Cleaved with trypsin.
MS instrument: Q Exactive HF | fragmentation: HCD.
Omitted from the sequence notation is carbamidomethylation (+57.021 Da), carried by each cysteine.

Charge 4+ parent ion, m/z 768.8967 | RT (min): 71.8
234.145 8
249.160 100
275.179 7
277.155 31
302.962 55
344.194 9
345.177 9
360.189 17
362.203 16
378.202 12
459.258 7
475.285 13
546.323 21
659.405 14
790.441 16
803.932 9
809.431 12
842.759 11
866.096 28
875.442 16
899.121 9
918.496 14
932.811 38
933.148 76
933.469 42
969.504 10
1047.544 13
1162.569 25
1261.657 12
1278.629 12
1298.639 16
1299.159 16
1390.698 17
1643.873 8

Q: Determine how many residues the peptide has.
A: Residues: 27.

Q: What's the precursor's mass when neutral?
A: The neutral mass is 3071.558 Da, from (m/z − 1.00728) × 4.

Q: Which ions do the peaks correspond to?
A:
mz,ion
234.145,y(2) +SK
362.203,y(3) +Q
475.285,y(4) +I
546.323,y(5) +A
659.405,y(6) +L
790.441,y(7) +M
918.496,y(8) +Q
1047.544,y(9) +E
1162.569,y(10) +D
1261.657,y(11) +V
1390.698,y(12) +E
1298.639,y(23)^2
866.096,y(23)^3
899.121,y(24)^3 +V
932.811,y(25)^3 +T
277.155,b(2) +YL
378.202,b(3) +T
344.194,y(3)-H2O
345.177,y(3)-NH3
360.189,b(3)-H2O
459.258,b(4)-H2O
249.160,a(2)
933.148,y(25)^3+i

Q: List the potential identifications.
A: YLTVATVFRGPMSMKEVDEQMLAIQSK [99%]

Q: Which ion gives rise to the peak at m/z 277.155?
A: m/z: 277.155 | Ion: b(2) | Description: the first 2 residues (YL), charge 1+

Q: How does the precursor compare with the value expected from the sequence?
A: The calculated m/z comes out at 768.8946, for an error of +2.7 ppm.